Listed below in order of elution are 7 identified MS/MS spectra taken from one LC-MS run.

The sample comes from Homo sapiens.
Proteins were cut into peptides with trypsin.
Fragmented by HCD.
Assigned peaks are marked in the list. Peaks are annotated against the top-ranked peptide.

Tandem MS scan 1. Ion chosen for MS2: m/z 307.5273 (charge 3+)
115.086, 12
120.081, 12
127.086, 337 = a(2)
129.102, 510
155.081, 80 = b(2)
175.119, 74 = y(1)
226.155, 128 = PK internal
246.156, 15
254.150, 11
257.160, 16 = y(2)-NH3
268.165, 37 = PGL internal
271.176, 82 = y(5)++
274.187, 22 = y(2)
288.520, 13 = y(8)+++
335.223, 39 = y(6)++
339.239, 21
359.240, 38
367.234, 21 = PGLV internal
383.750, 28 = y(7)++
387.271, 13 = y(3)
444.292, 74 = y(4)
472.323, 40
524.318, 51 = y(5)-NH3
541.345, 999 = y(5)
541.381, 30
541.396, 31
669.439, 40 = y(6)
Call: GPPKPGLVR
Conf.: confident, 99%
Could also be: none
PTMs: none

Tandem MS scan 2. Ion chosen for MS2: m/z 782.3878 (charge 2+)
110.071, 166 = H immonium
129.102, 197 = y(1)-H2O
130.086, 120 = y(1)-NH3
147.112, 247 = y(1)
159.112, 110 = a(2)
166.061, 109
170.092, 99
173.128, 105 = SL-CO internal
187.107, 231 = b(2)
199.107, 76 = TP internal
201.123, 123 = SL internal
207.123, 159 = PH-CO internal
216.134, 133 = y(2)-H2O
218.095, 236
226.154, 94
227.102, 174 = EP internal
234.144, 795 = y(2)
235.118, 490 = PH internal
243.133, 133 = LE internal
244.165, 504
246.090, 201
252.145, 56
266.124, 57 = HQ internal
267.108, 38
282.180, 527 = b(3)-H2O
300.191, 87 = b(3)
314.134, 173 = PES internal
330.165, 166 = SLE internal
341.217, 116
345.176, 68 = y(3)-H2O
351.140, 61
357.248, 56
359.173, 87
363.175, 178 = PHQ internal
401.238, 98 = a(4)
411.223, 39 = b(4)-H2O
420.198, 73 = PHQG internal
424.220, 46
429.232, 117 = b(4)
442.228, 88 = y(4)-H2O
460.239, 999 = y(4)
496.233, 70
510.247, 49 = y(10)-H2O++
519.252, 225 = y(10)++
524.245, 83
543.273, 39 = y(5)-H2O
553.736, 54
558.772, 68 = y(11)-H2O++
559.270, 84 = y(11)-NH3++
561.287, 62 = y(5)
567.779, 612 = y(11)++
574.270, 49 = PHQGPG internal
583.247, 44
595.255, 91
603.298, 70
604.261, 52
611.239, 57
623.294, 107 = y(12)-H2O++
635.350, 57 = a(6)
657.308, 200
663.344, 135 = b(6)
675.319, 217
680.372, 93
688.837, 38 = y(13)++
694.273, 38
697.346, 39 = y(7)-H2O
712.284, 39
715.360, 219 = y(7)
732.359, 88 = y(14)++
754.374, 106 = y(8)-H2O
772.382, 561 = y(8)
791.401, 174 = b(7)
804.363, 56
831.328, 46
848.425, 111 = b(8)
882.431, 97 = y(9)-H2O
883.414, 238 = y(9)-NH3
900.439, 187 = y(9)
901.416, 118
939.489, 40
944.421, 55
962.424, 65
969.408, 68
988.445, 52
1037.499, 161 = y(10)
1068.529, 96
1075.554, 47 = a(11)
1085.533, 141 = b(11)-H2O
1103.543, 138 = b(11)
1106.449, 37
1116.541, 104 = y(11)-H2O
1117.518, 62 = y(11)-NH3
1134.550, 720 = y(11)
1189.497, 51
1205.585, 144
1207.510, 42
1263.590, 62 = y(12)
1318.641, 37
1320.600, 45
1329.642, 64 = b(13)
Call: VSLEPHQGPGTPESK at M+1
Conf.: probable, 90%
Could also be: none
PTMs: none

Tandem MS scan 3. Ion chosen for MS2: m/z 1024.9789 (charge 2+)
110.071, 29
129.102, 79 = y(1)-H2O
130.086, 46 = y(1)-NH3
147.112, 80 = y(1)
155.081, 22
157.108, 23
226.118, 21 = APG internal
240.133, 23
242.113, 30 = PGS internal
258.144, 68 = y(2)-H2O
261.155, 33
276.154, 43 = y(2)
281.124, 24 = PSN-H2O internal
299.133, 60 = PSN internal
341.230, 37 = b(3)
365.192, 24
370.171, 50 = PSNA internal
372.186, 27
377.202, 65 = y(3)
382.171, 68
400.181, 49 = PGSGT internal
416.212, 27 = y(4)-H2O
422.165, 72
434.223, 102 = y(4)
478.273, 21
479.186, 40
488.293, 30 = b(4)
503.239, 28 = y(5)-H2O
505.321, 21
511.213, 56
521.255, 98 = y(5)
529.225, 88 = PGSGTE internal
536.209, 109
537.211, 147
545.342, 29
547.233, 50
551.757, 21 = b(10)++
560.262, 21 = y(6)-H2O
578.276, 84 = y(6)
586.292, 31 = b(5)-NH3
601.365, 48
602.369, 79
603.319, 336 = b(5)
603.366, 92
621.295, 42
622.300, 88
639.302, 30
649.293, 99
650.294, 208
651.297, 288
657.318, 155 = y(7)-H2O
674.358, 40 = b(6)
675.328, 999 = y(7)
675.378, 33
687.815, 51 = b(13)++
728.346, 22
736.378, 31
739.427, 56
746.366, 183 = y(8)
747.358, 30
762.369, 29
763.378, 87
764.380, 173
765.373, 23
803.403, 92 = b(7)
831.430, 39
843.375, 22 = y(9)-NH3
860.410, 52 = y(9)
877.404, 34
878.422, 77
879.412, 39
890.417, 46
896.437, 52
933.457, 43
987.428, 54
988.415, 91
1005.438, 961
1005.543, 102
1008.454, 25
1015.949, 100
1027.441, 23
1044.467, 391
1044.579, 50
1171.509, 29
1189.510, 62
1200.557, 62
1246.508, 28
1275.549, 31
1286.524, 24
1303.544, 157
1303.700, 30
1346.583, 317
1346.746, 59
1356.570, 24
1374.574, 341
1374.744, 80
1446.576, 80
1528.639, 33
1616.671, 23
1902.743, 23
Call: RIAFDAESDPSNAPGSGTEK
Conf.: confident, 99%
Could also be: none
PTMs: none

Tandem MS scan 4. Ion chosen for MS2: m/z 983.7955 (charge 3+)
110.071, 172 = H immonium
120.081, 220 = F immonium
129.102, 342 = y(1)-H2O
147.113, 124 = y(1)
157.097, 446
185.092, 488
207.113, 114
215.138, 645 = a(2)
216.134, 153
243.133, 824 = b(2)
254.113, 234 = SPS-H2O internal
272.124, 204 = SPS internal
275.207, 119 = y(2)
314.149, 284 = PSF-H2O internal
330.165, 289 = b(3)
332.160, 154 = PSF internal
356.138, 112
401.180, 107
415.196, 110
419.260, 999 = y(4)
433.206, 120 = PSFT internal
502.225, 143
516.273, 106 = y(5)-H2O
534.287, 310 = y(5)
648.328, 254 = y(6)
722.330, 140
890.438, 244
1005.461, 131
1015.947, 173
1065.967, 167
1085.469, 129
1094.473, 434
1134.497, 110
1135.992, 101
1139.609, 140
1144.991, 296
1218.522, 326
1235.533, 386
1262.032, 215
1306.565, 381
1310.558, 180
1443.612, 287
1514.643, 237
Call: LESPSFTGTGDTEIAHATEDLENN[Deamidated]GSKK
Conf.: probable, 90%
Could also be: none
PTMs: deamidation on N24

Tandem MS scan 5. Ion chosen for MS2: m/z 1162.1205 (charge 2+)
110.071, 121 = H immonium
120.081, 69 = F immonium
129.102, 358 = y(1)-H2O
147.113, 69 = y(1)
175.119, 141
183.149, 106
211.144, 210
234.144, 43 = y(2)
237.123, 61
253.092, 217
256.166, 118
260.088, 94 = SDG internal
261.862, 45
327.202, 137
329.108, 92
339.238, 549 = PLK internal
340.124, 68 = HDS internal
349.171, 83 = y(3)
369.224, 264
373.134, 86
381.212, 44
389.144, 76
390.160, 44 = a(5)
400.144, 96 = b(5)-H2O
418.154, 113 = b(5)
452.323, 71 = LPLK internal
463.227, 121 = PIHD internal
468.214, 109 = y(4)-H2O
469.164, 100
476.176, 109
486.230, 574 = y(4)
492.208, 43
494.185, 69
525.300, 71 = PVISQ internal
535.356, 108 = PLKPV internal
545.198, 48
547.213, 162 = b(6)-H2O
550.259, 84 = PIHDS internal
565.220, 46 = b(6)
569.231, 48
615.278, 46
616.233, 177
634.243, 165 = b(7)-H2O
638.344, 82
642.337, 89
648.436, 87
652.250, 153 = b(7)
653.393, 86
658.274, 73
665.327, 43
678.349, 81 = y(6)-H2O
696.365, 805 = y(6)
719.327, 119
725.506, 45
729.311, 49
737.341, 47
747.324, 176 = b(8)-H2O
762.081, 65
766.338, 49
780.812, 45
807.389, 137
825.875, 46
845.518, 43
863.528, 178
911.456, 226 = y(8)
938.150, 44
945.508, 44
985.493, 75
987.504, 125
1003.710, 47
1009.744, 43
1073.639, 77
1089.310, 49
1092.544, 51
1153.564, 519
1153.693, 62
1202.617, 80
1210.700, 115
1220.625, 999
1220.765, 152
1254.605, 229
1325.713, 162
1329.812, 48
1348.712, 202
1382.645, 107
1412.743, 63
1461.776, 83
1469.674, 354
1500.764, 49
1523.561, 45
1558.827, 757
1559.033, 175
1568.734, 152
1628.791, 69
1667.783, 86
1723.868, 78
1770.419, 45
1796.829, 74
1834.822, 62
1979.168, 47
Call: ASDGSFSLPLKPVISQPIHDSK
Conf.: probable, 90%
Could also be: none
PTMs: none

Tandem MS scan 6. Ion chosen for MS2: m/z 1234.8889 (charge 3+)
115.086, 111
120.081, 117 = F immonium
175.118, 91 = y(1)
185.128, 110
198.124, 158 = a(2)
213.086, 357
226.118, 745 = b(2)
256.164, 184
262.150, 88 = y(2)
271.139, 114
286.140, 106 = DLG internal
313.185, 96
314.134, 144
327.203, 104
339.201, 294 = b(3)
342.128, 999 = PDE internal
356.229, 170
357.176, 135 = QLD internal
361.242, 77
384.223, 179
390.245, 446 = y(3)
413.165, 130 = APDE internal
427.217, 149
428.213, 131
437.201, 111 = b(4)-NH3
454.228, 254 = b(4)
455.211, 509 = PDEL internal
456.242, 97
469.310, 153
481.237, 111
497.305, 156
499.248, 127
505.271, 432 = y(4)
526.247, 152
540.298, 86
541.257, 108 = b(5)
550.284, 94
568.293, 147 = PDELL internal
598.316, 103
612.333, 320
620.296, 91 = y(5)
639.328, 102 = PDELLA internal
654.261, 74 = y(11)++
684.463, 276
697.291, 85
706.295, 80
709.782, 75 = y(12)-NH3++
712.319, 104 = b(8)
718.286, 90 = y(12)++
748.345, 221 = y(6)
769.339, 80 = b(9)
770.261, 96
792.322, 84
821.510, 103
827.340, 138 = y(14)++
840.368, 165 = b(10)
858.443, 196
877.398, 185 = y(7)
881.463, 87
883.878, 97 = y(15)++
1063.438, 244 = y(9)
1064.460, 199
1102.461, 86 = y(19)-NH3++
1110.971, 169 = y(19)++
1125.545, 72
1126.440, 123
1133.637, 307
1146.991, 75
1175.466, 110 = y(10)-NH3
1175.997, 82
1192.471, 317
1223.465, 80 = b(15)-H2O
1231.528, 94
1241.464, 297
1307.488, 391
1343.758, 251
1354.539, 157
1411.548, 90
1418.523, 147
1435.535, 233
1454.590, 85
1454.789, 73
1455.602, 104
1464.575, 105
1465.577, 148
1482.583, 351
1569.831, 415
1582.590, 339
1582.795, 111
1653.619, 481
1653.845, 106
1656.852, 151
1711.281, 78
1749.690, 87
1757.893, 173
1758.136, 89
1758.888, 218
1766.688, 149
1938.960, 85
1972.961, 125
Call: PQLDSGGGGAGGGDDLGAPDELLAFQDEGEEQDDKSR
Conf.: probable, 90%
Could also be: none
PTMs: none

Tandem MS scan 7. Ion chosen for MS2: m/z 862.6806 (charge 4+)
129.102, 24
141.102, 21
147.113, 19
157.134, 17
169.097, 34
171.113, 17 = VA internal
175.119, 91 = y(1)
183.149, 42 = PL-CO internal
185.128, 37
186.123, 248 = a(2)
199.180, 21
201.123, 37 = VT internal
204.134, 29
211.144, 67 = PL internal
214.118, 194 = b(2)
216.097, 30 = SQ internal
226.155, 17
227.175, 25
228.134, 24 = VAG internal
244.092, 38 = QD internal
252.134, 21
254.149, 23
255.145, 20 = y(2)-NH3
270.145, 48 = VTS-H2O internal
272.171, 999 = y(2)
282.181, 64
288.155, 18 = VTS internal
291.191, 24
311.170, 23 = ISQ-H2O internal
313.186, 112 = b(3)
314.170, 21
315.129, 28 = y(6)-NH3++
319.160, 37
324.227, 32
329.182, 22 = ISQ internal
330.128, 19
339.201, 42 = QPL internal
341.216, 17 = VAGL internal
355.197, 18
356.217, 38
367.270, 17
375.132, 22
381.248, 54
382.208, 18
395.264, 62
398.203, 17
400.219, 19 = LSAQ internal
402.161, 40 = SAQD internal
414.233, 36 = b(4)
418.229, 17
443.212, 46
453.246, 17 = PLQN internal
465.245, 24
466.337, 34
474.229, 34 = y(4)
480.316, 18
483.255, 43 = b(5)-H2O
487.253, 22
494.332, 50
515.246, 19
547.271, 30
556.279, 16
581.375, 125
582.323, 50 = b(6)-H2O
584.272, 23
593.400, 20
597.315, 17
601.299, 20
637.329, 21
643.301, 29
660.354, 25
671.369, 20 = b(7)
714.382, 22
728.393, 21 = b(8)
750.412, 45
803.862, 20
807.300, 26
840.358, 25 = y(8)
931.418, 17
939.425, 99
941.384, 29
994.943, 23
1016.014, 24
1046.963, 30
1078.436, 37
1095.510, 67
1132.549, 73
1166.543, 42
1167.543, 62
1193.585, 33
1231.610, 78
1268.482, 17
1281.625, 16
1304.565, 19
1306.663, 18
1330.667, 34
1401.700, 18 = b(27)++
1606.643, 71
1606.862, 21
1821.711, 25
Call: NVVTSVAGLSAQDISQPLQNSFIHTGHGDSDPR
Conf.: probable, 90%
Could also be: none
PTMs: none